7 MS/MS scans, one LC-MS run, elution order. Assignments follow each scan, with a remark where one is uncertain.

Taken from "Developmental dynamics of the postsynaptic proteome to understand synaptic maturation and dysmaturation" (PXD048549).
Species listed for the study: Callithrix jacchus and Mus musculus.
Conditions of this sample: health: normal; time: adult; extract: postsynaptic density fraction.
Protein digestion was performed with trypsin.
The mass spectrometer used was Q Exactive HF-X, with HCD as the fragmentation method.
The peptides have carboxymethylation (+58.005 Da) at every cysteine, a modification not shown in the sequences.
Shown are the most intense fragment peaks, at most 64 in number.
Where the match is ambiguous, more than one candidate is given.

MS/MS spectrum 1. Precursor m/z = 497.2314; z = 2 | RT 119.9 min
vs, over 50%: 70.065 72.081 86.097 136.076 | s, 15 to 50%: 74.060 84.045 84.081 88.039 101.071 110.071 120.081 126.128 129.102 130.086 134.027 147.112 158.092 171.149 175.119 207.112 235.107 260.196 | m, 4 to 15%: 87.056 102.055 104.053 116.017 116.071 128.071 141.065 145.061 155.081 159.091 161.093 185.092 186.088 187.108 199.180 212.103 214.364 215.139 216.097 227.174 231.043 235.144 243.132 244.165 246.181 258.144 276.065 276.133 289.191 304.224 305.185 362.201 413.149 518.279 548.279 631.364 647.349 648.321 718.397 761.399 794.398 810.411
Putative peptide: CNSLEEIK
Conf.: 0.50
Other candidates: NCSIEEIK (0.25)
The fragments do not clearly separate these candidates.
Precursor neutral mass: 992.448 Da
Annotation (first sequence): y1 147.112; y2 260.196; y4 518.279; y5 631.364; y6 718.397; b2 276.065; y1-H2O 129.102; y1-NH3 130.086; a1 134.027; E-H2O immonium 84.045; K-NH3 immonium 84.081; L/I immonium 86.097; N immonium 87.056; E immonium 102.055

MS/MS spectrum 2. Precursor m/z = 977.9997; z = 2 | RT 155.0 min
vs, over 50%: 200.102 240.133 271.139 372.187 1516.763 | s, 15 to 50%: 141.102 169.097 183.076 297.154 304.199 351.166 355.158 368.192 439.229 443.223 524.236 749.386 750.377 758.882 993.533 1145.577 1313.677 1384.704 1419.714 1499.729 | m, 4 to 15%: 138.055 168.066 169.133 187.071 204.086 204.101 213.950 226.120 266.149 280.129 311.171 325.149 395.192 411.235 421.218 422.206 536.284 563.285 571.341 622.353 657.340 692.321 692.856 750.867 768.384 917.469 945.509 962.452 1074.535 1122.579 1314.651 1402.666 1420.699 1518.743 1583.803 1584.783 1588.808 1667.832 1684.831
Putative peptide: AQAPAPPAEEPKPVEAPAAN
Conf.: 0.99
Other candidates: none
Share of listed intensity explained: 76% | Bond coverage: 11 of 19 | Organism: Callithrix jacchus | Precursor neutral mass: 1953.985 Da
Annotation: y2 204.101; y4 372.187; y5 443.223; y8 768.384; y10 993.533; y11 1122.579; y14 1419.714; y15 1516.763; y15(2+) 758.882; y17 1684.831; b2 200.102; b3 271.139; b4 368.192; b5 439.229; b6 536.284; b10 962.452; b16 1583.803; y2-NH3 187.071; y4-NH3 355.158; y8-H2O 750.377; y14-NH3 1402.666; y15-NH3 1499.729; y17-NH3 1667.832; b2-NH3 183.076; b4-NH3 351.166; b5-H2O 421.218; b5-NH3 422.206; a5 411.235; AP-CO internal 141.102; AP internal 169.097; APA internal 240.133; PAP internal 266.149; QAP internal 297.154; APAA internal 311.171; PPAE internal 395.192; PPAEE internal 524.236; PAPPAE internal 563.285; PKPVEA internal 622.353

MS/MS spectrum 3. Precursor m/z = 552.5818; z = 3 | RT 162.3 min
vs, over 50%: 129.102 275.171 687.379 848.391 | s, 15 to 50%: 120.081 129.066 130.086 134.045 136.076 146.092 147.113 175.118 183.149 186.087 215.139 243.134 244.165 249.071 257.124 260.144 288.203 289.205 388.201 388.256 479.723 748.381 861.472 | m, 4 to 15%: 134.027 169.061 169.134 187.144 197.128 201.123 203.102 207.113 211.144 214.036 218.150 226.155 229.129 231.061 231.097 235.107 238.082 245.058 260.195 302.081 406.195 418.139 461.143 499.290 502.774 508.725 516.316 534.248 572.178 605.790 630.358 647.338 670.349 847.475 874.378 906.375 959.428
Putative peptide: MKQPSKDDTDFLDD as its M+1 isotope
Conf.: 0.75
Other candidates: none
Precursor neutral mass: 1654.724 Da (M+1 peak)
Annotation: y1 134.045; y2 249.071; b2 260.144; b3 388.201; b4(2+) 243.134; y2-H2O 231.061; F immonium 120.081

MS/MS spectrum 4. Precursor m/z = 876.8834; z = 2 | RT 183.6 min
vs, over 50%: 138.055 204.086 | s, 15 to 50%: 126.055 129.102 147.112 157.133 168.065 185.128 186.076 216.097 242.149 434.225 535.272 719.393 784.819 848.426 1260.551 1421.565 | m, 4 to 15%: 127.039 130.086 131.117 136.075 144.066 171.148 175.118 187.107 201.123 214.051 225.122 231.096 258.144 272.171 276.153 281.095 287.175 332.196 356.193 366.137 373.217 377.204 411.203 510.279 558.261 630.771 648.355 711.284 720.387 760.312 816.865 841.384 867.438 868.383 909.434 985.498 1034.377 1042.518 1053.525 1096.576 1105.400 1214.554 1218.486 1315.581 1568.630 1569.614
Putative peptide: ALFCGCGHEALTGTEK
Conf.: 0.99
Other candidates: none
Share of listed intensity explained: 40% | Bond coverage: 13 of 15 | Precursor neutral mass: 1751.752 Da
Annotation: y1 147.112; y2 276.153; y3 377.204; y4 434.225; y5 535.272; y6 648.355; y7 719.393; y8 848.426; y9 985.498; y10 1042.518; y12 1260.551; y12(2+) 630.771; y13 1421.565; y13(2+) 711.284; y14 1568.630; y14(2+) 784.819; b2 185.128; b3 332.196; b9 1034.377; b10 1105.400; b11 1218.486; y1-H2O 129.102; y1-NH3 130.086; y2-H2O 258.144; a2 157.133

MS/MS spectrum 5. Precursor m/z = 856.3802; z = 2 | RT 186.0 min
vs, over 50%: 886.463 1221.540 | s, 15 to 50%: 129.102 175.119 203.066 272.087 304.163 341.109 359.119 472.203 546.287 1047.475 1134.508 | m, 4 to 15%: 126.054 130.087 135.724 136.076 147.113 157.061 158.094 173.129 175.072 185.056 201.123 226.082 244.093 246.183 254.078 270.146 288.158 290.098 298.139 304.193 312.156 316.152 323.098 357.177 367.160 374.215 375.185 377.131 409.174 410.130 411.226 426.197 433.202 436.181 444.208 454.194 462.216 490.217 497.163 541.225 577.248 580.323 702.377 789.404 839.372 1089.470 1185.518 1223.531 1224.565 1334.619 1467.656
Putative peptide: DSSSLSSCPSGVLEER as its M+1 isotope
Conf.: 0.99
Other candidates: none
Share of listed intensity explained: 66% | Bond coverage: 13 of 15 | Organism: Callithrix jacchus | Precursor neutral mass: 1710.746 Da (M+1 peak)
Annotation: y1 175.119; y2 304.163; y3 433.202; y4 546.287; y6 702.377; y7 789.404; y8 886.463; y9 1047.475; y10 1134.508; y11 1221.540; y12 1334.619; b2 203.066; b3 290.098; b4 377.131; b5 490.217; b6 577.248; y1-NH3 158.094; b2-H2O 185.056; b3-H2O 272.087; b4-H2O 359.119; b5-H2O 472.203; a2 175.072; a5 462.216; SL-CO internal 173.129; SL internal 201.123; SSSL internal 375.185

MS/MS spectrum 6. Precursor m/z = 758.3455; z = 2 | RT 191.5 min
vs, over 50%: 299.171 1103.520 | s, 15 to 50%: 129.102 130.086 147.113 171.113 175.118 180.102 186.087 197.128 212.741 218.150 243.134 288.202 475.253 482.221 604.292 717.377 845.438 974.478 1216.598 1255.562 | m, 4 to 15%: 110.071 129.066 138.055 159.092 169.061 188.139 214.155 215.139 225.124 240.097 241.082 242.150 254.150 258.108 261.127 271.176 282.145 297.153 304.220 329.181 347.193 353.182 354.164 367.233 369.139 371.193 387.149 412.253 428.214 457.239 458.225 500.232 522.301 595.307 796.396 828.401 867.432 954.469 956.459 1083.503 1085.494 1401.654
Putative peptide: LM(ox)GDESACIAYIR
Conf.: 0.90
Other candidates: none
Share of listed intensity explained: 17% | Bond coverage: 8 of 12 | Precursor neutral mass: 1514.676 Da
Annotation: y1 175.118; y2 288.202; y4 522.301; y6 796.396; y7 867.432; y8 954.469; y9 1083.503; y11 1255.562; b2 261.127; y2-NH3 271.176; b2-CH4SO 197.128; b3-CH4SO 254.150

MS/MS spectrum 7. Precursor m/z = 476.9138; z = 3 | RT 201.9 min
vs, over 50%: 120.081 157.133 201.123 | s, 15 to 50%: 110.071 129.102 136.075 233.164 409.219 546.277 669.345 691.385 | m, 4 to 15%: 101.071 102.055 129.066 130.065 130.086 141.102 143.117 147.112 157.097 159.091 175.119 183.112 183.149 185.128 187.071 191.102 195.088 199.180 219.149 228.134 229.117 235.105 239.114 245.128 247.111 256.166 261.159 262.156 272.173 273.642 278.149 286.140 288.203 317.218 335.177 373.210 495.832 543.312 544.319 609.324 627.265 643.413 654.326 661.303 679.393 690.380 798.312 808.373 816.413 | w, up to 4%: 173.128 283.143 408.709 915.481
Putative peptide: DLEGVVFPYHPR
Conf.: 0.65
Other candidates: none
Precursor neutral mass: 1427.720 Da
Annotation: y1 175.119; y2 272.173; y5 669.345; y5(2+) 335.177; y6 816.413; y6(2+) 408.709; y7 915.481; b2 229.117; a2 201.123; GVV internal 256.166; EGV internal 286.140; E immonium 102.055; H immonium 110.071; F immonium 120.081; Y immonium 136.075